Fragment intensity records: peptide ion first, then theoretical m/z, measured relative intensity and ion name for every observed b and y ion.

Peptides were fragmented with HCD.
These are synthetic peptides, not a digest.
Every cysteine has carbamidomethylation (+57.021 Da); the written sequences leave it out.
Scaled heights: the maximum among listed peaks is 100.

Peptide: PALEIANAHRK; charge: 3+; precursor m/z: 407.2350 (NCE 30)
169.097 98 b2
220.640 19 y3++
303.214 21 y2
348.699 32 y6++
405.241 34 y7++
411.224 67 b4
440.273 44 y3
469.762 57 y8++
511.310 58 y4
524.308 26 b5
526.304 60 y9++
561.823 77 y10++
625.353 100 y5
696.390 100 y6
809.474 32 y7
938.517 28 y8

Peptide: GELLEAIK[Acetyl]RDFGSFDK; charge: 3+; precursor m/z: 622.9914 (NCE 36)
147.113 39 y1
187.071 85 b2
262.140 49 y2
300.155 51 b3
409.208 21 y3
413.239 2 b4
486.233 7 y8++
496.240 12 y4
553.262 17 y5
571.285 16 y9++
627.828 26 y10++
663.346 65 y11++
700.330 27 y6
727.867 100 y12++
784.409 77 y13++
815.357 6 y7
840.951 23 y14++
971.458 10 y8
1141.564 19 y9
1254.648 8 y10
1325.685 8 y11
1454.727 6 y12

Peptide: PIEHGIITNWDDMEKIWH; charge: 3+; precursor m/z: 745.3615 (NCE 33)
156.077 100 y1
211.144 20 b2
267.637 2 b5++
292.171 1 y4++
324.179 7 b6++
340.187 13 b3
342.156 41 y2
380.721 6 b7++
431.245 4 b8++
455.240 15 y3
477.246 11 b4
479.726 6 y7++
488.267 3 b9++
534.267 26 b5
537.240 5 y8++
581.306 3 b10++
583.335 13 y4
630.279 8 y9++
638.820 3 b11++
647.351 38 b6
687.301 4 y10++
696.333 5 b12++
712.378 12 y5
737.825 4 y11++
760.435 23 b7
794.367 3 y12++
861.483 5 b8
879.419 2 y14++
890.422 3 b15++
946.964 3 b16++
947.949 5 y15++
958.445 12 y7
975.526 20 b9
1073.472 16 y8
1161.605 2 b10
1259.551 5 y9
1276.632 2 b11
1373.594 4 y10
1391.659 2 b12
1474.642 3 y11
1587.726 1 y12
1651.742 2 b14